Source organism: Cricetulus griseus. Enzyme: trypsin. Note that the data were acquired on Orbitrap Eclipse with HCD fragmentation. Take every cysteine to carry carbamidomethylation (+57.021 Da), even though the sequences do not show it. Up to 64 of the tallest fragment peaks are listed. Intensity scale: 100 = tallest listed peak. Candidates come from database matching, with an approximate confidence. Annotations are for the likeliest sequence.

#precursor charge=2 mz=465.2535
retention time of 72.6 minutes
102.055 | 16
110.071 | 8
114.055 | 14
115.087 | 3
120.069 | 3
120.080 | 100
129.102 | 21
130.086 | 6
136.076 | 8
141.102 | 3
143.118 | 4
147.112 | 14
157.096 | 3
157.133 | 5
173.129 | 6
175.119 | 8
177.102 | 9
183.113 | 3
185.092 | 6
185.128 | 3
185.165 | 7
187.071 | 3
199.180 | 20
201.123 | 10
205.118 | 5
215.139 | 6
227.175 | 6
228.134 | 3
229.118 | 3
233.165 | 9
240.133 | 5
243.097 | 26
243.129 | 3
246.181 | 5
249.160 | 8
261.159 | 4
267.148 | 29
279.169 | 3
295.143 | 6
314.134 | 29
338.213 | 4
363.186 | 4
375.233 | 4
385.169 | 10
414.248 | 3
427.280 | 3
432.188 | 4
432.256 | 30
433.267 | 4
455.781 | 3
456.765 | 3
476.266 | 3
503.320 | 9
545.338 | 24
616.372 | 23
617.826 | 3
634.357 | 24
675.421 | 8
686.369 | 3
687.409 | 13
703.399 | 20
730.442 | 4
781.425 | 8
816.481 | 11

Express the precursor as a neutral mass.
The neutral mass is 928.492 Da, from (m/z − 1.00728) × 2.

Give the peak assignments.
E immonium = 102.055, b1 = 114.055, y1 = 175.119, b2 = 243.097, b3 = 314.134, y3 = 375.233, b4 = 385.169, y4-H2O = 414.248, y4 = 432.256, y5 = 545.338, y6 = 616.372, y7 = 687.409

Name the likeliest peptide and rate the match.
[+42.0106]-AEAALGTVR
Probability correct: 99%
Runners-up: none close

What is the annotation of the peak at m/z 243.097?
The identity of the m/z 243.097 peak is b2: the first 2 residues (AE), charge 1+.

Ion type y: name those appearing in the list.
y1, y3, y4, y5, y6 and y7.

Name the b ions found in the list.
b1, b2, b3 and b4.